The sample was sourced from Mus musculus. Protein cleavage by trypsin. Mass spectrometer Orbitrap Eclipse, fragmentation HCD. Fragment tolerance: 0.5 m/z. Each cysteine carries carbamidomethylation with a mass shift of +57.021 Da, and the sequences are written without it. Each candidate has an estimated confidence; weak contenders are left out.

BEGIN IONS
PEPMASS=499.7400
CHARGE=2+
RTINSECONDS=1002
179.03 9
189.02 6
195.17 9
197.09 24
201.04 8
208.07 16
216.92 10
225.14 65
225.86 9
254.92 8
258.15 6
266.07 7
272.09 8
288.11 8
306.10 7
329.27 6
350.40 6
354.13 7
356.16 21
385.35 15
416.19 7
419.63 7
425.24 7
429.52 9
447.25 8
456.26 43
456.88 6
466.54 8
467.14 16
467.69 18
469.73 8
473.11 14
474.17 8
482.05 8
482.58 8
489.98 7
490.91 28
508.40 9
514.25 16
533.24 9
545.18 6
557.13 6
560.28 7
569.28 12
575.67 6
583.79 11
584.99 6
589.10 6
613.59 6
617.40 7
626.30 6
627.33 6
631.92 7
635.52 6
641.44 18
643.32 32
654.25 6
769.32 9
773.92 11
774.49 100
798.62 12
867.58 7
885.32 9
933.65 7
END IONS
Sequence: SHMEELPR
Estimated confidence: 99%
Modified residues: none; Formula: C41H67N13O14S; Calculated monoisotopic mass: 997.4651 Da; Precursor error: +0.3 ppm; Matched intensity: 46%; Bond coverage: 6 of 7; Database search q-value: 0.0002
Labelled peaks: {"y2": 272.09, "y3": 385.35, "y4": 514.25, "y5": 643.32, "y6": 774.49, "y7^2": 456.26, "b2": 225.14, "b3": 356.16, "y5-NH3": 626.30, "b4-H2O": 467.14, "a2": 197.09, "prec-H2O^2": 490.91}